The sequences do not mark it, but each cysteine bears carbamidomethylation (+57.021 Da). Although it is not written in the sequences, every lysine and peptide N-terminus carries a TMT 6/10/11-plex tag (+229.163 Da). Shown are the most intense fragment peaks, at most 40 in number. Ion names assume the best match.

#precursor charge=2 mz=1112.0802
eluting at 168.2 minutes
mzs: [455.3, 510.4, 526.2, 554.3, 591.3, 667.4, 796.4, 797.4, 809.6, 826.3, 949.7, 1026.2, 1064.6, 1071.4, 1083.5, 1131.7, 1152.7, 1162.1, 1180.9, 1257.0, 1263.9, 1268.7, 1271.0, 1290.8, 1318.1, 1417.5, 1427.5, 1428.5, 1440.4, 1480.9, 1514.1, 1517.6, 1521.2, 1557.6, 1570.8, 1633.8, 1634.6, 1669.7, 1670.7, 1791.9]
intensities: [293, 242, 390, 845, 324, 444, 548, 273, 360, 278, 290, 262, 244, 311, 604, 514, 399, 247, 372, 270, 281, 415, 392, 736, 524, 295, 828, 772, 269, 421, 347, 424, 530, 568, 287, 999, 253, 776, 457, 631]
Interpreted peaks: 591.3: y4 | 1427.5: y10 | 1669.7: y12 | 455.3: b3 | 554.3: b4 | 667.4: b5 | 796.4: b6 | 1517.6: b11 | 1064.6: y8-NH3 | 826.3: y12-H2O++ | 526.2: a4 | 797.4: b6 M+1 | 1428.5: y10 M+1 | 1670.7: y12 M+1
Peptide call: GPAVIECWFVEDASGK
Match probability: 60%
Competing matches: none of these 40%
Observed mass: 2222.146 Da

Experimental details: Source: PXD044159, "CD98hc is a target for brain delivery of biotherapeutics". Sample source (organism): Homo sapiens. Peptides were generated by digestion with trypsin. Data were collected with CID fragmentation on Orbitrap Fusion. Fragment tolerance: 0.5 m/z.